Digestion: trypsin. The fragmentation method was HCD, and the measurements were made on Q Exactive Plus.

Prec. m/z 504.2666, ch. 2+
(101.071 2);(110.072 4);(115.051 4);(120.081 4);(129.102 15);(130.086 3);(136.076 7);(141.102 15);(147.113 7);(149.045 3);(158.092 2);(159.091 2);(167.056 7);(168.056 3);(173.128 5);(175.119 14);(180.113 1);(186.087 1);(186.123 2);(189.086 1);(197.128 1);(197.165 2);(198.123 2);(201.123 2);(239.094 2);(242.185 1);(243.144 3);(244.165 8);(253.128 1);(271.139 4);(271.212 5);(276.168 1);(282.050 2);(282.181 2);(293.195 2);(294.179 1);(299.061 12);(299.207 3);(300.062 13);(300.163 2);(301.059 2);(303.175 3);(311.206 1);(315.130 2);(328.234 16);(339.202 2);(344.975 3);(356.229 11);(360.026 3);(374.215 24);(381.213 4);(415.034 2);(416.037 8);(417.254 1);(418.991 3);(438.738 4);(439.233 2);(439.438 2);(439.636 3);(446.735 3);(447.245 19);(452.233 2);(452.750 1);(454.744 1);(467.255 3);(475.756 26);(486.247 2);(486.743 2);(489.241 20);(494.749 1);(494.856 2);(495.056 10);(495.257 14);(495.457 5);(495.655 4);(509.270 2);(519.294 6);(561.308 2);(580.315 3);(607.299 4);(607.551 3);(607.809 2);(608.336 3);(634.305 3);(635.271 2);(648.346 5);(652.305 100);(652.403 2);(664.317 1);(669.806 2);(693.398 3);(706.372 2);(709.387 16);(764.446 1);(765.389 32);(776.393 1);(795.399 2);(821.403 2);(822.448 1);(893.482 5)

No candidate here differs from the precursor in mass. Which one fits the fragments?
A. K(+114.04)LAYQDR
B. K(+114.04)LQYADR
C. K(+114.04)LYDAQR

C. Matched ions (b and y): 4 for A, 4 for B and 8 for C.

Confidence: very strong
Marked peaks: 101.071 -> immonium Q, 136.076 -> immonium Y, 158.092 -> y1-NH3, 175.119 -> y1, 303.175 -> y2, 315.130 -> internal DAQ, 328.234 -> a2, 339.202 -> b2-NH3, 356.229 -> b2, 374.215 -> y3, 489.241 -> y4, 495.257 -> precursor-H2O^2+, 519.294 -> b3, 652.305 -> y5, 765.389 -> y6